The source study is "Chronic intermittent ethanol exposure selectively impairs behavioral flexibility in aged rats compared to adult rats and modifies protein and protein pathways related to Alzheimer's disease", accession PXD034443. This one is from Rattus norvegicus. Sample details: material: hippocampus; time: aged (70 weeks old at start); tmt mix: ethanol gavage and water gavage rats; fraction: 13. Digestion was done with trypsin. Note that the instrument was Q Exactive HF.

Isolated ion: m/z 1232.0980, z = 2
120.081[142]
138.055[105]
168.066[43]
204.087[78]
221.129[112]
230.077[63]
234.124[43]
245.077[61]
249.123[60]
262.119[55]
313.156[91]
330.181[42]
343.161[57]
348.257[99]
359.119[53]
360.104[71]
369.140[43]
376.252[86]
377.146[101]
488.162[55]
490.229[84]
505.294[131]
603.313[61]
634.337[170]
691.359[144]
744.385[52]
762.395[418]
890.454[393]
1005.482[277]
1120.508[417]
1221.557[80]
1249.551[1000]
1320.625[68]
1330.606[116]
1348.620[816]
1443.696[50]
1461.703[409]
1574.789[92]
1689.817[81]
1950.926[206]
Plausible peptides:
1. [TMTpro]-AEEGAQDDEVLLDNFVTFF 0.99
Matched intensity: 94%; Bonds covered: 15 of 18; Observed mass: 2462.181 Da; Specificity: one end was not made by the enzyme; Order not shown by the fragments: N14-F15, V16-T17
What each peak is:
b9	1249.55
b10	1348.62
b5	762.40
b8	1120.51
b11	1461.70
b6	890.45
b7	1005.48
b15	1950.93
b3	634.34
b4	691.36
imm F	120.08
b2	505.29
b10-H2O	1330.61
int. TF-CO	221.13
int. DNF	377.15
a1	348.26
b12	1574.79
y2	313.16
b1	376.25
int. LDNF	490.23
b13	1689.82
a9	1221.56
int. DDE	360.10
a10	1320.63
int. DN	230.08
int. DE	245.08
int. TF	249.12
int. LDN	343.16
int. NF	262.12
int. QDDE	488.16
int. QDD	359.12
b5-H2O	744.39
b11-H2O	1443.70
int. NF-CO	234.12